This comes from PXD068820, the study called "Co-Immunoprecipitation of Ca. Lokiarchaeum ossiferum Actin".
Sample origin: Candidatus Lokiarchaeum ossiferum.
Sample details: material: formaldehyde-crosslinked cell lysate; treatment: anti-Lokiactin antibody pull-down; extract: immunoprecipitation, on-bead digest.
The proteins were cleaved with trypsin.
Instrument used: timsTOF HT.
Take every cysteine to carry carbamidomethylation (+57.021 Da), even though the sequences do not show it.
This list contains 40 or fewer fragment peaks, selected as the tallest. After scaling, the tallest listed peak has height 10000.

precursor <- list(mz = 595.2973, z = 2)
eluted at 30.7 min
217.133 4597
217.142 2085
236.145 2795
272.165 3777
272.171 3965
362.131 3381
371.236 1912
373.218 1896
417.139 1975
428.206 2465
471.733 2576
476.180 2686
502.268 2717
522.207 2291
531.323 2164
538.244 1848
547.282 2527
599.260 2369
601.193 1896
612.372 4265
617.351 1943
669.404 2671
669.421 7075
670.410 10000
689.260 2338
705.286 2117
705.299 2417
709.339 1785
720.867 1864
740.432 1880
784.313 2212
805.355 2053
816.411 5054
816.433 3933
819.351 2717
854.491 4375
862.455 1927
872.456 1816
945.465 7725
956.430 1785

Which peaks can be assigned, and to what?
272.171: y2+, 371.236: y3+, 612.372: y5+, 669.404: y6+, 740.432: y7+, 854.491: y8+, 819.351: b8+, 689.260: b7-NH3+

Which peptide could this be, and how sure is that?
GDYNAGQIVPR
Reliability: high, 99%

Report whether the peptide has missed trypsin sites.
The peptide contains none.

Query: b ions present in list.
b8.